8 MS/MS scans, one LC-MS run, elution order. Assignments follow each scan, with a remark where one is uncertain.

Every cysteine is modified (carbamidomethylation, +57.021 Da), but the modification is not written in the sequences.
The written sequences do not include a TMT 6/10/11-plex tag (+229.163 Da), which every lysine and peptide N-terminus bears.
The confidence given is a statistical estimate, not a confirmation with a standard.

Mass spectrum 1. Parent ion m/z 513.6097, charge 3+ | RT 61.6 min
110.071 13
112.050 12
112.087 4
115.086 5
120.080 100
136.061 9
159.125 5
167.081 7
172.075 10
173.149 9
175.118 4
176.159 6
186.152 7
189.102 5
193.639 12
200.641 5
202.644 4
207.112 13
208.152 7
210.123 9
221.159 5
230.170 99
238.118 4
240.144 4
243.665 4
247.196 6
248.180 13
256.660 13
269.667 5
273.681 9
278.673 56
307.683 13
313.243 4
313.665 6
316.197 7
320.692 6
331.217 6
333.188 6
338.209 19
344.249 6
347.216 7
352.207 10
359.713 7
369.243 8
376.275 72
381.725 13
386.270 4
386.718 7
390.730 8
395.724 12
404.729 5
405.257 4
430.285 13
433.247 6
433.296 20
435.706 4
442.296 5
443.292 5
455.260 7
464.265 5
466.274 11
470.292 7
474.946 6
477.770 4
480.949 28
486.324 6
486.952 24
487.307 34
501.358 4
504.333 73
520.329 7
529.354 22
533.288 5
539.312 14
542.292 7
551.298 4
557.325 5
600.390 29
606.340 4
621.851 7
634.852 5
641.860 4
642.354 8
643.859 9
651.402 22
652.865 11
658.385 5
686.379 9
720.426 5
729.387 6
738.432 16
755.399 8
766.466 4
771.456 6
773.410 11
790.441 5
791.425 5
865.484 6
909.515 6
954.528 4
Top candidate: RTS(+79.97)FSFQK - probable
Precursor mass error: +0.8 ppm; Precursor neutral mass: 1537.807 Da
Peaks accounted for: y1+ at 376.275 | y2+ at 504.333 | y3+ at 651.402 | y4+ at 738.432 | b1+ at 386.270 | b1++ at 193.639 | y2-H2O+ at 486.324 | y2-NH3+ at 487.307 | y4-H2O+ at 720.426 | y6-H3PO4+ at 954.528 | b2-NH3+ at 470.292 | b3-H3PO4++ at 278.673 | b4-H3PO4++ at 352.207 | b5-H3PO4+ at 790.441 | b5-H3PO4++ at 395.724 | b5-H2O++ at 435.706 | b7-H3PO4++ at 533.288 | prec-H3PO4+++ at 480.949 | R-NH3 immonium at 112.087 | F immonium at 120.080 | intact tag at 230.170

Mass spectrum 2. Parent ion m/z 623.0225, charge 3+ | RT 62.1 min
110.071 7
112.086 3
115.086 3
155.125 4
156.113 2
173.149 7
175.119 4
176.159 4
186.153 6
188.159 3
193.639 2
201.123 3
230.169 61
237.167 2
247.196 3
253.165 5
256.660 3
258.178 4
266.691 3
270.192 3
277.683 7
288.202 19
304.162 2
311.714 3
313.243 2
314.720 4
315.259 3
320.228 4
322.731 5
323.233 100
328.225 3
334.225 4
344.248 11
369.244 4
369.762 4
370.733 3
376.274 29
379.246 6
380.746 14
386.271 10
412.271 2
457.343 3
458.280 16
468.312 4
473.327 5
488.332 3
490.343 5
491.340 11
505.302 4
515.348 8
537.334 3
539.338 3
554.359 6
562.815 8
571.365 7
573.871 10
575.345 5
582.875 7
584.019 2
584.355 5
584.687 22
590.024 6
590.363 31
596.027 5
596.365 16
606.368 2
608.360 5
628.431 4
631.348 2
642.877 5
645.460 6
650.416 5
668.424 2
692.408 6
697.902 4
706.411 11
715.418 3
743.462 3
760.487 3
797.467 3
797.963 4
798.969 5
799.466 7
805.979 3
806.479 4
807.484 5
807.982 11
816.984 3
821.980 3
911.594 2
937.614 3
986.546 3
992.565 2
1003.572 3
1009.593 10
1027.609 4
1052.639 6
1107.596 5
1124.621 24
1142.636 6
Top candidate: RVS(+79.97)LVGADDLRK - confident
Precursor mass error: -2.0 ppm; Precursor neutral mass: 1866.046 Da
Peaks accounted for: y1+ at 376.274 | y2++ at 266.691 | y3+ at 645.460 | y3++ at 323.233 | y4+ at 760.487 | y4++ at 380.746 | y7+ at 1003.572 | y9++ at 608.360 | b1+ at 386.271 | b1++ at 193.639 | y2-NH3+ at 515.348 | y2-NH3++ at 258.178 | y3-NH3+ at 628.431 | y3-NH3++ at 314.720 | y4-NH3+ at 743.462 | y7-NH3+ at 986.546 | y10-H3PO4++ at 642.877 | y11-H3PO4++ at 692.408 | b2-NH3+ at 468.312 | b3-H3PO4+ at 554.359 | b3-H3PO4++ at 277.683 | b4-H3PO4++ at 334.225 | b6-H3PO4++ at 412.271 | b8-H3PO4+ at 1009.593 | b8-H3PO4++ at 505.302 | b9-H3PO4+ at 1124.621 | b9-H3PO4++ at 562.815 | a2+ at 457.343 | prec-H3PO4+++ at 590.363 | internal-LR at 270.192 | R-NH3 immonium at 112.086 | intact tag at 230.169

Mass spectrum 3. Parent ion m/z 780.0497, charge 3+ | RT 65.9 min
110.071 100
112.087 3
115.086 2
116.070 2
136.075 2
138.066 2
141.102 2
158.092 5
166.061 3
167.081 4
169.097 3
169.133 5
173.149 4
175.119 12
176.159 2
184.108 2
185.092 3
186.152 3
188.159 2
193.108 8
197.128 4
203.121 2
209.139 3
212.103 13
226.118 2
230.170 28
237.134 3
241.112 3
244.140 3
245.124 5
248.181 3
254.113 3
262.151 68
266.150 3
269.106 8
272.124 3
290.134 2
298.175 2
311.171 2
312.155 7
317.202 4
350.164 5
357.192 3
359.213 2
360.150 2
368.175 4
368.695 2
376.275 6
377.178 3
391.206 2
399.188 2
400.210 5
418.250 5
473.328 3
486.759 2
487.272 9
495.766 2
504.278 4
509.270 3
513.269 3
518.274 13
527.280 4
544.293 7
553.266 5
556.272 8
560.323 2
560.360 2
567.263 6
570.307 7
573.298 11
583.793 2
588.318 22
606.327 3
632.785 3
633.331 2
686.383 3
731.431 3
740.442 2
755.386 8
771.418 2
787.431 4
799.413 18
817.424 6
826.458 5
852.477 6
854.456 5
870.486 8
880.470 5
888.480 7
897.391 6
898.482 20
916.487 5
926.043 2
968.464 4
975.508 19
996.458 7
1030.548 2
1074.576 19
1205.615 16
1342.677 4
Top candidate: STST(+79.97)PNVHMVSTTLPVDSR - likely / STS(+79.97)TPNVHMVSTTLPVDSR - unlikely
Precursor neutral mass: 2337.127 Da
Peaks accounted for (first sequence): y1+ at 175.119 | y2+ at 262.151 | y3+ at 377.178 | y5+ at 573.298 | y6+ at 686.383 | y7+ at 787.431 | y8+ at 888.480 | y9+ at 975.508 | y10+ at 1074.576 | y11+ at 1205.615 | y12+ at 1342.677 | b1+ at 317.202 | b2+ at 418.250 | b6+ at 897.391 | b7+ at 996.458 | b8++ at 567.263 | b9++ at 632.785 | y1-NH3+ at 158.092 | y2-H2O+ at 244.140 | y2-NH3+ at 245.124 | y3-NH3+ at 360.150 | y5-NH3+ at 556.272 | b3-H2O+ at 487.272 | b4-H3PO4+ at 588.318 | b6-H3PO4+ at 799.413 | b7-H3PO4+ at 898.482 | b8-H3PO4++ at 518.274 | b9-H3PO4++ at 583.793 | b10-H3PO4++ at 633.331 | a7+ at 968.464 | internal-PV-CO at 169.133 | internal-PN-CO at 184.108 | internal-PV at 197.128 | internal-VH-CO at 209.139 | internal-PN at 212.103 | internal-VH at 237.134 | internal-HM-CO at 241.112 | internal-HM at 269.106 | internal-STT-H2O at 272.124 | internal-STT at 290.134 | internal-PNV at 311.171 | internal-PVD at 312.155 | internal-VHM at 368.175 | internal-PVDS at 399.188 | H immonium at 110.071 | R-NH3 immonium at 112.087 | intact tag at 230.170

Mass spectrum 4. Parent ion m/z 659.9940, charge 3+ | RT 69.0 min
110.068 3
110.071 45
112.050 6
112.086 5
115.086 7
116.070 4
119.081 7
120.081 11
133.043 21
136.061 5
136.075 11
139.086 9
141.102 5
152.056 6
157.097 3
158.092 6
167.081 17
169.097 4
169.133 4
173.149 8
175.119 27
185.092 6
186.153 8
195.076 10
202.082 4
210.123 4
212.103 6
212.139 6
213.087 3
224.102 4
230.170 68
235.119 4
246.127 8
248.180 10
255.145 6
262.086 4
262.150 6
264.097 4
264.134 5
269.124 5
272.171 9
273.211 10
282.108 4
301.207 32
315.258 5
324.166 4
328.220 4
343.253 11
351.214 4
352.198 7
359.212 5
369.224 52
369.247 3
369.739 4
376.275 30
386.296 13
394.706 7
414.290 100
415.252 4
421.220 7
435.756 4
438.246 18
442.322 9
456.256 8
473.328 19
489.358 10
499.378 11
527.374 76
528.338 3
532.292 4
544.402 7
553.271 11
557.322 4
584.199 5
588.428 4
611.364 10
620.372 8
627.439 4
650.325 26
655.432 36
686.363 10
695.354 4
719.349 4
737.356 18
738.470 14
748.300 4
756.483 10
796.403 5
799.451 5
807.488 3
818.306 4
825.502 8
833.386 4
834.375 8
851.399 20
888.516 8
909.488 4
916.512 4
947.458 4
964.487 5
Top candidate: ALIQTCLNSPDS(+79.97)PPR - confident
Precursor mass error: +0.4 ppm; Precursor neutral mass: 1976.960 Da
Peaks accounted for: y1+ at 175.119 | y2+ at 272.171 | y3+ at 369.224 | y6+ at 748.300 | b1+ at 301.207 | b2+ at 414.290 | b3+ at 527.374 | b4+ at 655.432 | b5+ at 756.483 | b6+ at 916.512 | y1-NH3+ at 158.092 | y2-NH3+ at 255.145 | y3-H2O+ at 351.214 | y3-NH3+ at 352.198 | y4-H3PO4+ at 438.246 | y5-H3PO4+ at 553.271 | y6-H3PO4+ at 650.325 | y7-H3PO4+ at 737.356 | y7-NH3+ at 818.306 | y8-H3PO4+ at 851.399 | y9-H3PO4+ at 964.487 | b5-H2O+ at 738.470 | a1+ at 273.211 | a2+ at 386.296 | a3+ at 499.378 | a4+ at 627.439 | a6+ at 888.516 | internal-SP-CO at 157.097 | internal-SP-H2O at 167.081 | internal-SP at 185.092 | internal-NS at 202.082 | internal-PD at 213.087 | internal-TC at 262.086 | R-NH3 immonium at 112.086 | C(cam) immonium at 133.043 | intact tag at 230.170

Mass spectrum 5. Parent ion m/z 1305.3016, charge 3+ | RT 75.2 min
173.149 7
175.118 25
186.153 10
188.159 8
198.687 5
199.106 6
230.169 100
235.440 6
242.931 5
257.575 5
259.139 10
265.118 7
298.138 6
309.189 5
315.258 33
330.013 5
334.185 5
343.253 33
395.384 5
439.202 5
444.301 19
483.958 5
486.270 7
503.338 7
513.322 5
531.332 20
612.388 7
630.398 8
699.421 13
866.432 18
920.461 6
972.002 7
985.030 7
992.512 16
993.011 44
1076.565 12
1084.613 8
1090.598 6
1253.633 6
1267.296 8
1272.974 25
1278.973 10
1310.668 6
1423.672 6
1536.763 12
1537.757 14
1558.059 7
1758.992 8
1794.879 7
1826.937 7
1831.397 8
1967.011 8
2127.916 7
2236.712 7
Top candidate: ITSVS(+79.97)TGNLCTEEQTPPPRPEAYPIPTQTYTR - likely / ITSVST(+79.97)GNLCTEEQTPPPRPEAYPIPTQTYTR - unlikely
Precursor neutral mass: 3912.883 Da
Peaks accounted for (first sequence): y1+ at 175.118 | y7+ at 866.432 | y9+ at 1076.565 | y11+ at 1310.668 | y13+ at 1536.763 | y17++ at 992.512 | b1+ at 343.253 | b2+ at 444.301 | b3+ at 531.332 | b4+ at 630.398 | y2-NH3+ at 259.139 | b3-H2O+ at 513.322 | b4-H2O+ at 612.388 | b5-H3PO4+ at 699.421 | b9-H3PO4+ at 1084.613 | a1+ at 315.258 | a3+ at 503.338 | internal-TP at 199.106 | internal-TY at 265.118 | internal-PEA at 298.138 | intact tag at 230.169 | y13+ 13C at 1537.757

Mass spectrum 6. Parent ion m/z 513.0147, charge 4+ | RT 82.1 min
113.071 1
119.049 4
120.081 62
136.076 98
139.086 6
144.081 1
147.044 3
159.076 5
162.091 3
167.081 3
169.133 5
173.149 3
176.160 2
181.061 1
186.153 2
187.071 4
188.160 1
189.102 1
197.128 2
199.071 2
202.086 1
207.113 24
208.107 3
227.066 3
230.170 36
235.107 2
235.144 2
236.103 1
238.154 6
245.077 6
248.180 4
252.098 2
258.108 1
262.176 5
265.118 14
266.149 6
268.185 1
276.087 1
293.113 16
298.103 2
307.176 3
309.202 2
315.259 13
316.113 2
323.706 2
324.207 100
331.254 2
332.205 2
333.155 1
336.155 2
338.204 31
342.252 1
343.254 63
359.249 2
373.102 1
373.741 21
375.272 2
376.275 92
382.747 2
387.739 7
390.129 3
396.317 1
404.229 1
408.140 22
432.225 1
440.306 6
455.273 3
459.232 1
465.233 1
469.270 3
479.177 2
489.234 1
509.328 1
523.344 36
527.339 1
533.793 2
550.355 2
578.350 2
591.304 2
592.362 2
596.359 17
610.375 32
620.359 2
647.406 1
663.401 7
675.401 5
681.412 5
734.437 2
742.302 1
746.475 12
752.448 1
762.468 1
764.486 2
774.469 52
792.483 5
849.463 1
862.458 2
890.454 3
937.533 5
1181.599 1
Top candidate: LPSS(+79.97)PVYEDAASFK - confident
Precursor mass error: +1.2 ppm; Precursor neutral mass: 2048.030 Da
Peaks accounted for: y1+ at 376.275 | y2+ at 523.344 | y2++ at 262.176 | y3+ at 610.375 | y4+ at 681.412 | y5+ at 752.448 | b1+ at 343.254 | b2+ at 440.306 | b3+ at 527.339 | b6+ at 890.454 | y1-NH3+ at 359.249 | y3-H2O+ at 592.362 | y4-H2O+ at 663.401 | y4-H2O++ at 332.205 | y5-H2O+ at 734.437 | y6-H2O+ at 849.463 | b3-H2O+ at 509.328 | b4-H3PO4+ at 596.359 | b6-H3PO4+ at 792.483 | a1+ at 315.259 | a6+ at 862.458 | internal-AS at 159.076 | internal-PV-CO at 169.133 | internal-DA at 187.071 | internal-PV at 197.128 | internal-SF-CO at 207.113 | internal-ED-H2O at 227.066 | internal-SF at 235.107 | internal-ED at 245.077 | internal-DAA at 258.108 | internal-YE-CO at 265.118 | internal-YE at 293.113 | internal-EDA-H2O at 298.103 | internal-EDA at 316.113 | internal-YED-H2O at 390.129 | internal-YED at 408.140 | internal-YEDA at 479.177 | internal-PVYE at 489.234 | F immonium at 120.081 | Y immonium at 136.076 | intact tag at 230.170

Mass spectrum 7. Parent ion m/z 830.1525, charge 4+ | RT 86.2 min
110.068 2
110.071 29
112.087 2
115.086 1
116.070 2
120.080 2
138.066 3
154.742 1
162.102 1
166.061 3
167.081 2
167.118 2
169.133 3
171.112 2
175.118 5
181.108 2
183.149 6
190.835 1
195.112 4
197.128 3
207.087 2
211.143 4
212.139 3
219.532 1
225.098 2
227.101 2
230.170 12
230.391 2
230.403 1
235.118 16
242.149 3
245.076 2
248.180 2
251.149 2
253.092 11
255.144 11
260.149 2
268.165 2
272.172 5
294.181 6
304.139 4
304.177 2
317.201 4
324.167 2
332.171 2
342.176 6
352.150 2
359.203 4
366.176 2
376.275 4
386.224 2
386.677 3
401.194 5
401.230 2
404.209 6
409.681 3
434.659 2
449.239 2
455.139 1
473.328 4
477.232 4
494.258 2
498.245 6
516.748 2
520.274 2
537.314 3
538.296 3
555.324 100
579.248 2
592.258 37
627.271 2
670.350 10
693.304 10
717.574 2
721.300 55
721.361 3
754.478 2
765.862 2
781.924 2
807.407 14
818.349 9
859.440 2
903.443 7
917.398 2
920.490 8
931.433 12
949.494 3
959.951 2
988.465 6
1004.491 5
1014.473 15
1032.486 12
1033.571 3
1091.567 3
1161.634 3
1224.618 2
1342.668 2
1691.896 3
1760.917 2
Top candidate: SCDEPLTPPPHS(+79.97)PTSMLQLIHDPVSPR - likely / SCDEPLTPPPHSPTS(+79.97)MLQLIHDPVSPR - unlikely / SCDEPLTPPPHSPT(+79.97)SMLQLIHDPVSPR - unlikely
Precursor neutral mass: 3316.581 Da
Peaks accounted for (first sequence): y1+ at 175.118 | y2+ at 272.172 | y3+ at 359.203 | y5+ at 555.324 | y6+ at 670.350 | y7+ at 807.407 | y7++ at 404.209 | y8+ at 920.490 | y9+ at 1033.571 | y10+ at 1161.634 | b1+ at 317.201 | b2+ at 477.232 | b3+ at 592.258 | b4+ at 721.300 | b5+ at 818.349 | b6+ at 931.433 | b7+ at 1032.486 | y2-NH3+ at 255.144 | y3-NH3+ at 342.176 | y5-H2O+ at 537.314 | y5-NH3+ at 538.296 | b7-H2O+ at 1014.473 | a2+ at 449.239 | a4+ at 693.304 | a6+ at 903.443 | a7+ at 1004.491 | internal-PP-CO at 167.118 | internal-PV-CO at 169.133 | internal-PL-CO at 183.149 | internal-PP at 195.112 | internal-PV at 197.128 | internal-PL at 211.143 | internal-HD-CO at 225.098 | internal-EP at 227.101 | internal-PH at 235.118 | internal-LQ at 242.149 | internal-DE at 245.076 | internal-IH at 251.149 | internal-HD at 253.092 | internal-PPH at 332.171 | internal-IHD at 366.176 | H immonium at 110.071 | R-NH3 immonium at 112.087 | intact tag at 230.170

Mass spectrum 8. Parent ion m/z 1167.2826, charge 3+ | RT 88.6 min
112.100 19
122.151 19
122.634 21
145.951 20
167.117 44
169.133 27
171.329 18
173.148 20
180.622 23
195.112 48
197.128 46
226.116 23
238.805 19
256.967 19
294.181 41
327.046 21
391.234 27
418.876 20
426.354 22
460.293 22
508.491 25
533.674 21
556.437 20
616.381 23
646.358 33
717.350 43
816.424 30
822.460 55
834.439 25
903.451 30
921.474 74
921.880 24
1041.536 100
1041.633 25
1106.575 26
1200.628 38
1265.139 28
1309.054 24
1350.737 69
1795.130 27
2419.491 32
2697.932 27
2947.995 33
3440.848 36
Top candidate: VSTETSSPLS(+79.97)PPAVPPPPVPVLPGAVPSQTER - probable
Precursor mass error: +1.3 ppm; Precursor neutral mass: 3498.826 Da
Peaks accounted for: y6+ at 717.350 | y7+ at 816.424 | y10+ at 1041.536 | y13+ at 1350.737 | y16++ at 822.460 | b4+ at 646.358 | b6+ at 834.439 | b7+ at 921.474 | b7-H2O+ at 903.451 | b10-H3PO4+ at 1200.628 | internal-VPP at 294.181 | internal-VPPP at 391.234

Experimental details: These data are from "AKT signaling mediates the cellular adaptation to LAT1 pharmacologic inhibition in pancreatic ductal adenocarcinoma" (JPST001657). Taxonomy: Homo sapiens. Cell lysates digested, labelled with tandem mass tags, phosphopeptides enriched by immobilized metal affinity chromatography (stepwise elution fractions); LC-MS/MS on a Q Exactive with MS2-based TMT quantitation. The proteins were cleaved with trypsin. MS used: Q Exactive.